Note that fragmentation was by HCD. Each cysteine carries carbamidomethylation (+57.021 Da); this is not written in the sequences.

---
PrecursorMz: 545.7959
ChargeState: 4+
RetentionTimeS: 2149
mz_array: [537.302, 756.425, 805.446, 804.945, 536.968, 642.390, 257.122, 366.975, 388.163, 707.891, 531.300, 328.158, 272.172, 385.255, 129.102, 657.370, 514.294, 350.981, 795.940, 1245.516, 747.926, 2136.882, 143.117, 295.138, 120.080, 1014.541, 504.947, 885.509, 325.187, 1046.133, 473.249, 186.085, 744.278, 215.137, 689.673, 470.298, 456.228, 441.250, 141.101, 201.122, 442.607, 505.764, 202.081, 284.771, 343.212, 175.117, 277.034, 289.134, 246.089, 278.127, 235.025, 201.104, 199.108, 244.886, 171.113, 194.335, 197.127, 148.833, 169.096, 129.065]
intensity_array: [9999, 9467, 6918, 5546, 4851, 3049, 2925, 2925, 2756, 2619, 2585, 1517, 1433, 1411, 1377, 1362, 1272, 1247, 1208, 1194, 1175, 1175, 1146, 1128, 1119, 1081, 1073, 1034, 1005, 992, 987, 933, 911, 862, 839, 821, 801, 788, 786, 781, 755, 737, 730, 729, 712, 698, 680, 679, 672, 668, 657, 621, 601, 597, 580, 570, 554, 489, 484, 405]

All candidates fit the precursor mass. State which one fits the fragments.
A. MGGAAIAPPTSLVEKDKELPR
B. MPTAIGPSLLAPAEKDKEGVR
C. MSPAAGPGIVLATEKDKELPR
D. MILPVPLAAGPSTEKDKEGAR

A

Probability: 99%
Assignments: int. GA 129.065 | int. AP-CO 141.101 | int. AP 169.096 | int. PT-CO 171.113 | y1 175.117 | int. GGA 186.085 | int. PT 199.108 | int. SL 201.122 | b3 246.089 | int. GGAA 257.122 | y2 272.172 | y3 385.255 | b5 388.163 | int. LVEK 470.298 | y4 514.294 | y14^3+ 536.968 | y5 642.390 | y11^2+ 657.370 | y12^2+ 707.891 | y13^2+ 756.425 | y14-H2O^2+ 795.940 | y14^2+ 804.945 | y14^2+ M+1 805.446 | y7 885.509 | y8 1014.541